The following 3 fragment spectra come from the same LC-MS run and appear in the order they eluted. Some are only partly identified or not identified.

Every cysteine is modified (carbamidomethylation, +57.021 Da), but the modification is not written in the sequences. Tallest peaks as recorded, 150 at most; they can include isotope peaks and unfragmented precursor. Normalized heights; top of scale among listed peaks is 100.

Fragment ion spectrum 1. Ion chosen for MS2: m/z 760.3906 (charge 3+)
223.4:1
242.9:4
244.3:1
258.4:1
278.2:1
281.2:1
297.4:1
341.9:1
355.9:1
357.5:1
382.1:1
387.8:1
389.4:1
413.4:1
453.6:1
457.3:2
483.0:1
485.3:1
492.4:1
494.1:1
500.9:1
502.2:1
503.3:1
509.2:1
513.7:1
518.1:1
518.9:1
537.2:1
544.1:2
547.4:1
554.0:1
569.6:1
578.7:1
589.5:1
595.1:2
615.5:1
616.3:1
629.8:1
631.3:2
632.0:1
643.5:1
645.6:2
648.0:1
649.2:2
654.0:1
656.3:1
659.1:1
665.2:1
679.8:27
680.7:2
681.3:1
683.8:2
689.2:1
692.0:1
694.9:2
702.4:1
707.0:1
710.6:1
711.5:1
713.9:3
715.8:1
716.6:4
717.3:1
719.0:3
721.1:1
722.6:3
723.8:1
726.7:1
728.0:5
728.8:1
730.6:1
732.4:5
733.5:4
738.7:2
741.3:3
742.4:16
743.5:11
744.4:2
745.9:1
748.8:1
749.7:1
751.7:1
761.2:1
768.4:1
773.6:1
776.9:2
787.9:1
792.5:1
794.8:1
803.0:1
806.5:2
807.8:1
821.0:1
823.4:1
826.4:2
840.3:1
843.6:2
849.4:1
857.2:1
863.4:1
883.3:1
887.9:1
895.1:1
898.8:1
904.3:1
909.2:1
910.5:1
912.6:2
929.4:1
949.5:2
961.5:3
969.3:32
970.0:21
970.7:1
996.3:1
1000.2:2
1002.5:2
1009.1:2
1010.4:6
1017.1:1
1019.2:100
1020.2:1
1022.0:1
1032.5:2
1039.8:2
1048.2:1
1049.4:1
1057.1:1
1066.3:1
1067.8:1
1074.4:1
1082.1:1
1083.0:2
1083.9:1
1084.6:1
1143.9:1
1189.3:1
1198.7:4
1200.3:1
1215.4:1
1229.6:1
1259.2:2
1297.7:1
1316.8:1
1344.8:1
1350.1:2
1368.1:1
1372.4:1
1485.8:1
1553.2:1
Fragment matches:
- y13^2, 776.9
- y14^2, 826.4
- y17^2, 969.3
- y18^3, 679.8
- y19^2, 1083.0
- y19^3, 722.6
- b13^2, 694.9
Assignment: IEVNGNVVSHPIEANIWQMK picked at isotope +1 (60%); alternatively IEVN[+0.9840]GNVVSHPIEANIWQMK (15%); alternatively IEVNGNVVSHPIEANIWQ[+0.9840]MK (5%)

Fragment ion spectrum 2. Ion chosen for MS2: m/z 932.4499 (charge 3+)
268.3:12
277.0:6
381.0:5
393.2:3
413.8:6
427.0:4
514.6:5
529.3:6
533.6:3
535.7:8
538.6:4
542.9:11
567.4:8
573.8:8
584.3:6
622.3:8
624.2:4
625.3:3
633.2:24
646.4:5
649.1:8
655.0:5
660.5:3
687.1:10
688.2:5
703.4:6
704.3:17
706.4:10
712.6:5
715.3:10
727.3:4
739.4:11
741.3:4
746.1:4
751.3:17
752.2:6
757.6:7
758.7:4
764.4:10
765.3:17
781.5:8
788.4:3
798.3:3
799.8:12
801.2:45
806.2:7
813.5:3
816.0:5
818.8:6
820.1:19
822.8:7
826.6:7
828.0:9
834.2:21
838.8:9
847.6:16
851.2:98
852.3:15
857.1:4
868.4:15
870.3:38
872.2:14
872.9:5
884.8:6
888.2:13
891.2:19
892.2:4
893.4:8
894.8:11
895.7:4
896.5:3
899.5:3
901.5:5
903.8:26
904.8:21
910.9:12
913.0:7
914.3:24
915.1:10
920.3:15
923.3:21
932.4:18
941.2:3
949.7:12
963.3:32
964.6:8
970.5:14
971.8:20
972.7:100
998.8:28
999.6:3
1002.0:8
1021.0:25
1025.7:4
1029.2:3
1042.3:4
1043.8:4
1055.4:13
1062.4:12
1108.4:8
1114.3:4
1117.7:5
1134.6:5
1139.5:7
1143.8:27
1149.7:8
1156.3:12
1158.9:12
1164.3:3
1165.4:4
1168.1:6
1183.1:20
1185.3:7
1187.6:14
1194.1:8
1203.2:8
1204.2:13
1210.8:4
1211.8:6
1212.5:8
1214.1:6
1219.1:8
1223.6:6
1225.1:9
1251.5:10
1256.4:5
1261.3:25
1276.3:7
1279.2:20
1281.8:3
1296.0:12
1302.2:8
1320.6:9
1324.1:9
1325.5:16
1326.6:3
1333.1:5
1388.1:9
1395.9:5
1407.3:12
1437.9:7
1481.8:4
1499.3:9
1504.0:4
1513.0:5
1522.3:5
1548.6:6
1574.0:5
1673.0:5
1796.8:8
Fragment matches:
- y7, 851.2
- y9, 1055.4
- y10, 1156.3
- y14^2, 799.8
- y18^2, 998.8
- b16^2, 820.1
- b17^2, 870.3
- b18, 1796.8
- b19^2, 972.7
- b20^2, 1021.0
- b19-H2O^2, 963.3
- y7-NH3 or y15-H2O^2, 834.2
- y7 iso1, 852.3
Assignment: KALEEAGVPTISVEDVTGFPEM[+15.9949]MDGR picked at isotope +1 (65%); alternatively KALEEAGVPTISVEDVTGFPEMM[+15.9949]DGR picked at isotope +1 (25%)
Same sequence; the site is what is uncertain.

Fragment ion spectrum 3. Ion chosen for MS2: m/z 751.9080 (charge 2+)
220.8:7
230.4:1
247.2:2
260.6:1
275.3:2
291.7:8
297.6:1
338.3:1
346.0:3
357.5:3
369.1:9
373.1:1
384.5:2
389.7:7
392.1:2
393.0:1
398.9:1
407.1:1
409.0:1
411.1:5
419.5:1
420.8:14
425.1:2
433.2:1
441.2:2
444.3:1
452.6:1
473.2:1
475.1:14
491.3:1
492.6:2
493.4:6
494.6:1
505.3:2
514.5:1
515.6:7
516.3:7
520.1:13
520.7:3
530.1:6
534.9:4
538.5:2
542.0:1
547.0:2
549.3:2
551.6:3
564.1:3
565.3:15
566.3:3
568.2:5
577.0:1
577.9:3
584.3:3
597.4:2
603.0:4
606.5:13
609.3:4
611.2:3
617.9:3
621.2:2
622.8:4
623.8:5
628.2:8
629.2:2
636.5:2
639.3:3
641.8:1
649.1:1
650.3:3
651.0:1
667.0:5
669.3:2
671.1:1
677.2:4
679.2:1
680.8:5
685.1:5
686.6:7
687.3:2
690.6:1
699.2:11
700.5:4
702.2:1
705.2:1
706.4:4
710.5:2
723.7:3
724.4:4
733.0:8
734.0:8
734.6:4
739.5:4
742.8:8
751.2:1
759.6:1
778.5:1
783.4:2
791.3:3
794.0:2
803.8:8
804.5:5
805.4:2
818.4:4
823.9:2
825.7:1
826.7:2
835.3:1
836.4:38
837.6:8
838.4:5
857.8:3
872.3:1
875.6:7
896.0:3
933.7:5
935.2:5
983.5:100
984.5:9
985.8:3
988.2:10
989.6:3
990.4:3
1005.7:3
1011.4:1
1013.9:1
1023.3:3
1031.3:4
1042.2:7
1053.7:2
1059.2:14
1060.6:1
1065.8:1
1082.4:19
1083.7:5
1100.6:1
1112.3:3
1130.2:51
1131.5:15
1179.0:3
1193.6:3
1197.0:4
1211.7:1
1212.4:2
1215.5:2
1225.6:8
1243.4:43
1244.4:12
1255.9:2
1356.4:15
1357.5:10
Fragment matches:
- y6, 628.2
- y7, 699.2
- y8, 836.4
- y9, 983.5
- y10, 1082.4
- y11^2, 606.5
- b2, 220.8
- b4, 420.8
- b5, 520.1
- b6, 667.0
- b9, 988.2
- b10, 1059.2
- b11, 1130.2
- b12, 1243.4
- b13, 1356.4
- y6-NH3, 611.2
- b11-H2O, 1112.3
- y6 iso1, 629.2
- y8 iso1, 837.6
- y9 iso1, 984.5
- b12 iso1, 1244.4
- b13 iso1, 1357.5
Assignment: M[+31.9898]GAEVFHALAAILK (80%)

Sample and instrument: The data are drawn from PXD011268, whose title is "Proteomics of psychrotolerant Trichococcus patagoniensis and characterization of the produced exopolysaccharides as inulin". Species sampled: Trichococcus patagoniensis. Experimental condition: strain: DSM 18806T; material: cells; treatment: growth at 30 °C; extract: French press lysate, in-gel tryptic digest; fraction: gel slice b. The proteins were cleaved with trypsin. Which instrument and fragmentation? LTQ Orbitrap and CID. Fragment masses are of low resolution, good to about 0.5 m/z.